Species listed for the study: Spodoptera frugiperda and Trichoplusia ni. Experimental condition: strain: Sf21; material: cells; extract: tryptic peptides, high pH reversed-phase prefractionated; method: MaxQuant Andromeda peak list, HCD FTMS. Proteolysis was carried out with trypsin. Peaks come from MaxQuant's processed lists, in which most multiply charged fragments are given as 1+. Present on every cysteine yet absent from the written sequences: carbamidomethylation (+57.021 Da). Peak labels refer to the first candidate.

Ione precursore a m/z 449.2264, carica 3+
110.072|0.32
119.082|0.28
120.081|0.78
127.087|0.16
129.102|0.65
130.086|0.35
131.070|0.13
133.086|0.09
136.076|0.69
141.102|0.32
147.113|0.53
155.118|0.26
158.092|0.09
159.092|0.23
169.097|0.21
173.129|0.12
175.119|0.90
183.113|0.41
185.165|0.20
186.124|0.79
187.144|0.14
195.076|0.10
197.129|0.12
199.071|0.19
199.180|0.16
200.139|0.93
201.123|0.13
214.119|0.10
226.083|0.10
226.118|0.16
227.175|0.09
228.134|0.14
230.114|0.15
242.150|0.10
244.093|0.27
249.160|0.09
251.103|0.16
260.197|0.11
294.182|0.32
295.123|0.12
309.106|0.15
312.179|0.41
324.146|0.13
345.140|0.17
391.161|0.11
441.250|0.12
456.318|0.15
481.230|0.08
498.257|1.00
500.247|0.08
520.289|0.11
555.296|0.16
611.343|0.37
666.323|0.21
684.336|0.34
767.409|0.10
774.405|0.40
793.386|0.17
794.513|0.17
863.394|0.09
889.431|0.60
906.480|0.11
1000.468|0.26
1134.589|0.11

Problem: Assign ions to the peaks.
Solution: 175.119 (y1 +R), 312.179 (y2 +H), 498.257 (y3 +W), 611.343 (y4 +I), 774.405 (y5 +Y), 889.431 (y6 +D), 228.134 (b2 +NL), 158.092 (y1-NH3), 481.230 (y3-NH3), 1000.468 (y7-NH3), 500.247 (y7-H2O(2+)), 200.139 (a2), 345.140 (int. TQD), 110.072 (imm(H)), 136.076 (imm(Y)), 159.092 (imm(W))

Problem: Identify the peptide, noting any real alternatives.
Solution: NLTQDYIWHR - 0.99

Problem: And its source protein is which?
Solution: SFRICE_000870 (SFRICE_000870, A0A2H1VP19, Spodoptera frugiperda), residues 46 to 55; the same sequence is also encoded elsewhere (other genes: 1).

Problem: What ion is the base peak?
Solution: That's y3 at m/z 498.257, in other words the last 3 residues (WHR), charge 1+.